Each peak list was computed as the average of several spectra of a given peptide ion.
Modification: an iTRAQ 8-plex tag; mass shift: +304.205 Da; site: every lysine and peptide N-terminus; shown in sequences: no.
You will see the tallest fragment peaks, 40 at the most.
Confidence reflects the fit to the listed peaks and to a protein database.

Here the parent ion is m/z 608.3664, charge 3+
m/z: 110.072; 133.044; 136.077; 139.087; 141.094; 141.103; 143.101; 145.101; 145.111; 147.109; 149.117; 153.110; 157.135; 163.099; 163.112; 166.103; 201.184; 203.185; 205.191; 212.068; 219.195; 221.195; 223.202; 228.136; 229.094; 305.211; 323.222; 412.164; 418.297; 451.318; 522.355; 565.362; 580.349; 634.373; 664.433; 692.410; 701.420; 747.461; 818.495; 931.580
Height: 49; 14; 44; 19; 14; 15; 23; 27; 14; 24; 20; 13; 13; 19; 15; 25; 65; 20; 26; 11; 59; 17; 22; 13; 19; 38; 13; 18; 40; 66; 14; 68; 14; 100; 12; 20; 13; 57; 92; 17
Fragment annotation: 451.318 y1 +K | 565.362 y2 +N | 664.433 y3 +V | 418.297 b1 +L | 634.373 b3 +TD | 747.461 b4 +L | 818.495 b5 +A | 931.580 b6 +I | 305.211 whole tag
Shortlist:
* LTDLAINNVNK | secure
Modified residues: only the fixed ones
Formula: C66[13C]14H139N21[15N]2O24
Monoisotopic mass: 1822.0774 Da
Backbone bonds with an ion: 8 of 10
Protein's organism: Escherichia coli
Order not fixed by the main ion series: T2-D3

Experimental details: Sample origin: Escherichia coli. Fragmentation was done with HCD.